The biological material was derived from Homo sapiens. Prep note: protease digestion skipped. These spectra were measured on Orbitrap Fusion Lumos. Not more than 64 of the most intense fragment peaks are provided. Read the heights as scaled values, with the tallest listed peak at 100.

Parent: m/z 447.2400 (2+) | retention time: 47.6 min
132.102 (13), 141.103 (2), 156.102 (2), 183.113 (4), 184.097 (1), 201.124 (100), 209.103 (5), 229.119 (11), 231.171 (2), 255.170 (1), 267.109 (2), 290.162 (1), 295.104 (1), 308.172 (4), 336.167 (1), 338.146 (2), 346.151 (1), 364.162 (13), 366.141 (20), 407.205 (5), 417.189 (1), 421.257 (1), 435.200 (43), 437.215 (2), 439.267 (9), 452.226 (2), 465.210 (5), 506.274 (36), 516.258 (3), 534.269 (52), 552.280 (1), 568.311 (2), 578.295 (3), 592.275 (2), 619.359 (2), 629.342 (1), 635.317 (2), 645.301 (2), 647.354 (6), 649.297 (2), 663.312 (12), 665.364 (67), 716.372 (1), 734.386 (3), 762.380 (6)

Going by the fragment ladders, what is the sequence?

The precursor's neutral mass is 892.465 Da, given m/z 447.2400 and charge 2+.

Here is the y series, read from the C-terminus and starting from water plus a proton (19.018):
y1 132.102: +113.084 = L/I
y2 231.171: +99.069 = V
y4 439.267: +208.096 = a mass that would fit A + H
y5 568.311: +129.044 = E
y6 665.364: +97.053 = P
The gap from the last y ion to the whole peptide (MH+) is 228.11, which corresponds to a mass that would fit D + L/I, or E + V, or M + P

b-ion series, N-terminus onward, starting at 1.007 (a proton):
b2 229.119: +228.112 = a mass that would fit D + L/I, or E + V, or M + P
b? 592.275: +363.156 = unidentified residues
b? 663.312: +71.037 = A
b? 762.380: +99.068 = V
What remains between the final b ion and the whole peptide (MH+, less water)? 113.08 = L/I

Across the two ladders, b 592.275 to the complement of y 439.267: 137.06 = H

Sequence with mass gaps: [228.112]PEHAVL. Read L as L or I.

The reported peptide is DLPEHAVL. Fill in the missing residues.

228.112: DL, 228.111 by calculation
Peptide mass: 892.465 Da (calculated).

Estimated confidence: very high, 99%
Interpreted peaks:
201.124 → a2+
665.364 → y6+
534.269 → int(PEHAV)
435.200 → int(PEHA)
364.162 → int(PEH)
132.102 → y1+
663.312 → b6+
229.119 → b2+
439.267 → y4+
762.380 → b7+
647.354 → y6-H2O+
209.103 → int(HA)
308.172 → int(HAV)
734.386 → a7+
592.275 → b5+
635.317 → a6+
231.171 → y2+
568.311 → y5+
267.109 → int(EH)
645.301 → b6-H2O+
338.146 → int(EHA)
437.215 → int(EHAV)
346.151 → int(PEH-H2O)
421.257 → y4-H2O+